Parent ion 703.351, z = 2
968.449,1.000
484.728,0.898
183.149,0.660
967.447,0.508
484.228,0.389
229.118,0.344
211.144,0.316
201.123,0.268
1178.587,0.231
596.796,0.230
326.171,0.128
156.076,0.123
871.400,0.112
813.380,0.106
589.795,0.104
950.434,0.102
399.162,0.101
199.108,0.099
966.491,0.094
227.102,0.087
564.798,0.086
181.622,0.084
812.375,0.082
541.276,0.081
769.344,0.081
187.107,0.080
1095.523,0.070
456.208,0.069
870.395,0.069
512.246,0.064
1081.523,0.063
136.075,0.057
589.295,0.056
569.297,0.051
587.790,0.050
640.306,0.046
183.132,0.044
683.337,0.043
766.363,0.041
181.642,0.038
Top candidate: VEPLPTEQLNEH
Estimated confidence: confident, 99%
Formula: C61H96N16O22 | Monoisotopic mass: 1404.6885 Da | Matched intensity: 33% | Bonds covered: 9 of 11 | Precursor neutral mass: 1404.687 Da | Peptide ends: one end was not made by the enzyme
Assigned peaks: 156.08: y1+, 201.12: a2+, 229.12: b2+, 326.17: b3+, 399.16: y3+, 456.21: internal PTEQ, 484.23: y8++, 512.25: y4+, 569.30: internal PTEQL, 589.30: y10++, 640.31: y5+, 683.34: internal PTEQLN, 769.34: y6+, 870.40: y7+, 967.45: y8+

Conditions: The sample was obtained from Arabidopsis thaliana. The sample: genotype: DCS1 overexpression (YFP tag); treatment: immunoprecipitation bait DCS1 (YFP tag). Cleavage enzyme: trypsin. Instrument used: Orbitrap Fusion. Fragmentation used: HCD.